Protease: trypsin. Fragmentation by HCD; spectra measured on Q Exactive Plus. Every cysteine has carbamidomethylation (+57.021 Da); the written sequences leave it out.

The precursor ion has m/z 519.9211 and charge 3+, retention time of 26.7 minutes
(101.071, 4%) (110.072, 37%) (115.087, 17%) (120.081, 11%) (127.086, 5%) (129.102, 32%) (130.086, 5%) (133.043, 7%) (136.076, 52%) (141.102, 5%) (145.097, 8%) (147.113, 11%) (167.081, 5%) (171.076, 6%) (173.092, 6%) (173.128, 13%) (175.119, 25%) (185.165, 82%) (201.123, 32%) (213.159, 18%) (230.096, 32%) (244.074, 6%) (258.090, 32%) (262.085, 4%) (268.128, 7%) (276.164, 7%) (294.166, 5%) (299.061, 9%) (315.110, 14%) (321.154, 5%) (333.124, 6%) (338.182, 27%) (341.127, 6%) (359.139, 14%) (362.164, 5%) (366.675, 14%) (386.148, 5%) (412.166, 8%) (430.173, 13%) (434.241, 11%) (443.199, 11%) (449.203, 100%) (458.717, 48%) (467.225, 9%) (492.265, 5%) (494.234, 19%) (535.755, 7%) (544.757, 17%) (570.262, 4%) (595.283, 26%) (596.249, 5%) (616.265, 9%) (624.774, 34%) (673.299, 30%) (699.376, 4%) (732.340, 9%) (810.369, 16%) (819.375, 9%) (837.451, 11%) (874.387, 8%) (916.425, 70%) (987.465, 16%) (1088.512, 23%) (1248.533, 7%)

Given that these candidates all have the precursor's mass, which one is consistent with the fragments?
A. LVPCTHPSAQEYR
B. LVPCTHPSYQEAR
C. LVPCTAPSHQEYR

LVPCTAPSHQEYR, candidate C. Ion types: b and y; matched: 12 for A, 9 for B and 17 for C.

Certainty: high, 99%
What each peak is: 175.119 y1, 338.182 y2, 467.225 y3, 595.283 y4, 732.340 y5, 366.675 y5(2+), 819.375 y6, 916.425 y7, 458.717 y7(2+), 987.465 y8, 494.234 y8(2+), 1088.512 y9, 544.757 y9(2+), 1248.533 y10, 624.774 y10(2+), 673.299 y11(2+), 449.203 y11(3+), 213.159 b2, 321.154 y2-NH3, 535.755 y9-H2O(2+), 616.265 y10-NH3(2+), 185.165 a2, 145.097 internal TA-CO, 173.092 internal TA, 230.096 internal PC-CO, 244.074 internal CT-H2O, 258.090 internal PC, 262.085 internal CT, 315.110 internal CTA-H2O, 333.124 internal CTA, 341.127 internal PCT-H2O, 359.139 internal PCT, 430.173 internal PCTA, 101.071 imm Q, 110.072 imm H, 133.043 imm C(cam), 136.076 imm Y